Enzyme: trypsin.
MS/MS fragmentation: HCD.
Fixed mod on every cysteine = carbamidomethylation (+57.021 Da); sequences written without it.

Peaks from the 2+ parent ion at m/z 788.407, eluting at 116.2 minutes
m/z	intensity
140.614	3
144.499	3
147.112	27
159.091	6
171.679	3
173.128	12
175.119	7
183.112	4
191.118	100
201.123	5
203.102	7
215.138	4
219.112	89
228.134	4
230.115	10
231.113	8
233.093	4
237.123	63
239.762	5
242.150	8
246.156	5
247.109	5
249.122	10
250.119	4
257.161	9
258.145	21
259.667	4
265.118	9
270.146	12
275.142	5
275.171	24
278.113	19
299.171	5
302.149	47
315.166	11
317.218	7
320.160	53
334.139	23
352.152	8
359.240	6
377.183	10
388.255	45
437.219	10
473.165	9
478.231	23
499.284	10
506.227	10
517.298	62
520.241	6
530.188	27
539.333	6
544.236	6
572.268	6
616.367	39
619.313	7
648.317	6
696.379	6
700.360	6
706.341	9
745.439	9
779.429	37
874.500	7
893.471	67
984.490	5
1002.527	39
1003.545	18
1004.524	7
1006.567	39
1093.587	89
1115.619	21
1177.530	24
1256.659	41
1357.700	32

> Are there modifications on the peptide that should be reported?
No, none.

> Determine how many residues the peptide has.
The peptide has 13 residues.

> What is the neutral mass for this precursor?
Computed: 1574.799 Da. Method: (m/z − 1.00728) × 2.

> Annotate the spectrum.
191.12 [a(2)], 1093.59 [y(9)], 219.11 [b(2)], 893.47 [y(7)], 237.12 [internal-TY-CO], 517.30 [y(4)], 320.16 [b(3)], 302.15 [b(3)-H2O], 388.26 [y(3)], 1256.66 [y(10)], 616.37 [y(5)], 779.43 [y(6)], 1357.70 [y(11)], 147.11 [y(1)], 275.17 [y(2)], 334.14 [internal-TYS-H2O], 478.23 [internal-YSLN], 258.15 [y(2)-NH3], 278.11 [internal-NY], 173.13 [internal-SL-CO], 315.17 [internal-SLN], 377.18 [internal-NYV], 249.12 [internal-FT], 506.23 [internal-NYVE], 499.28 [y(4)-H2O], 265.12 [internal-TY], 257.16 [y(2)-H2O], 242.15 [internal-LQ], 231.11 [internal-FT-H2O], 352.15 [internal-TYS], 247.11 [internal-TY-H2O], 201.12 [internal-SL], 250.12 [internal-NY-CO], 228.13 [internal-LN], 183.11 [internal-SL-H2O]

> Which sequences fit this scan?
AFTYSLNYVELQK
Est. probability: 99%

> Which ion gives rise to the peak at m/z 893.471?
The identity of the m/z 893.471 peak is y(7): the last 7 residues (NYVELQK), charge 1+.

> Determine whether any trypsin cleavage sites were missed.
Missed cleavages: none.